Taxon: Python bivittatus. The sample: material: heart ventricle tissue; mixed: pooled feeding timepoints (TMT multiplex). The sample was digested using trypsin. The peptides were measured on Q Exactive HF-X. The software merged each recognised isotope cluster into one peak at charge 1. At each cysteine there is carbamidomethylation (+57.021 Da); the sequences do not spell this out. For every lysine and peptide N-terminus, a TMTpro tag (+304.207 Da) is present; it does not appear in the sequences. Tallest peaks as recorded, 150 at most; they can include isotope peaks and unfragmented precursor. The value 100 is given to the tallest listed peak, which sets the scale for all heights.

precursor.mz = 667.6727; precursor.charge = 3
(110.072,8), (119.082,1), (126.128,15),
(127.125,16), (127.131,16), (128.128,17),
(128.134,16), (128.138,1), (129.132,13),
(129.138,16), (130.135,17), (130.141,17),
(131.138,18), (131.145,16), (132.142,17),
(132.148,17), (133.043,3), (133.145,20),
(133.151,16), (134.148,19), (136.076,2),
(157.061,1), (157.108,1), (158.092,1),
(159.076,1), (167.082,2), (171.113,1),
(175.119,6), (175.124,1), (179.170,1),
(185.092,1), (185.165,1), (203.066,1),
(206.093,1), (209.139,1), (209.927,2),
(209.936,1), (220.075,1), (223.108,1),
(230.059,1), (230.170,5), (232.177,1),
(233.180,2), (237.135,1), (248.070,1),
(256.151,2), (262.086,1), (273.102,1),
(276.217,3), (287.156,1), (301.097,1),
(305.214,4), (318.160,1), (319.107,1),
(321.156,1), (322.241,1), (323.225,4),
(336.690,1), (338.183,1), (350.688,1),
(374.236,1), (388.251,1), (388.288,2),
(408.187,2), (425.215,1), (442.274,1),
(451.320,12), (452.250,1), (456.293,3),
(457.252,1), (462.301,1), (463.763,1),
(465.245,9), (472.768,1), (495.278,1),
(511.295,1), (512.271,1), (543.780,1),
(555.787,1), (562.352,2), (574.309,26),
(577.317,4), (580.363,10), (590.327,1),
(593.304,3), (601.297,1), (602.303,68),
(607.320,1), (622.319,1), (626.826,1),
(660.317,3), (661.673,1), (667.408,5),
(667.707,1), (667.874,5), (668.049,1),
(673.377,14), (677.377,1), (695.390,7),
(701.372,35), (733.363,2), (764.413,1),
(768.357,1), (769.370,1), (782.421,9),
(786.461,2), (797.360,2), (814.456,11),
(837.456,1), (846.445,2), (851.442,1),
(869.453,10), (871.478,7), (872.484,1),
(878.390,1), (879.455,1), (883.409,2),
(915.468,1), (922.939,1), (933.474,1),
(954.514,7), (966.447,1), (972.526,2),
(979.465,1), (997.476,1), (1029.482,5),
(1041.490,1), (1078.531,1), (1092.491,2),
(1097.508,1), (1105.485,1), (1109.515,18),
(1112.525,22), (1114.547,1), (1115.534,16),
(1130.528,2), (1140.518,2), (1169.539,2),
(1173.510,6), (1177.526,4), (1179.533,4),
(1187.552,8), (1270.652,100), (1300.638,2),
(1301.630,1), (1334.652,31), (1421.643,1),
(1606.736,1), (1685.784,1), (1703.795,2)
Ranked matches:
1. CHVIGTCSSDEK (confidence 0.99)
Elemental formula: C70[13C]14H139N19[15N]4O28S2 | Theoretical neutral mass: 1999.9952 Da | Cleavages seen: 11 of 11 | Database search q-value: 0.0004
Explained peaks: 451.32 [y1]; 580.36 [y2]; 695.39 [y3]; 782.42 [y4]; 869.45 [y5]; 1029.48 [y6]; 1130.53 [y7]; 1187.55 [y8]; 1300.64 [y9]; 465.25 [b1]; 602.30 [b2]; 701.37 [b3]; 814.46 [b4]; 871.48 [b5]; 972.53 [b6]; 1421.64 [b10]; 562.35 [y2-H2O]; 677.38 [y3-H2O]; 764.41 [y4-H2O]; 851.44 [y5-H2O]; 1112.53 [y7-H2O]; 1169.54 [y8-H2O]; 954.51 [b6-H2O]; 1114.55 [b7-H2O]; 601.30 [b8-H2O^2+]; 574.31 [a2]; 673.38 [a3]; 786.46 [a4]; 661.67 [p-H2O^3+]; 159.08 [int. GT]; 171.11 [int. IG]; 203.07 [int. SD]; 209.14 [int. HV-CO]; 220.08 [int. CS-CO]; 230.06 [int. CS-H2O]; 237.14 [int. HV]; 248.07 [int. CS]; 262.09 [int. TC]; 301.10 [int. GTC-H2O]; 319.11 [int. GTC]; 110.07 [immonium H]; 133.04 [immonium C(cam)]; 305.21 [tag ion]; 126.13 [reporter]; 127.13 [reporter]; 127.13 [reporter]; 128.13 [reporter]; 128.13 [reporter]; 128.14 [reporter]; 129.13 [reporter]; 129.14 [reporter]; 130.14 [reporter]; 130.14 [reporter]; 131.14 [reporter]; 131.15 [reporter]; 132.14 [reporter]; 132.15 [reporter]; 133.15 [reporter]; 133.15 [reporter]; 134.15 [reporter]; 872.48 [b5 M+1]; 1301.63 [y9 M+1]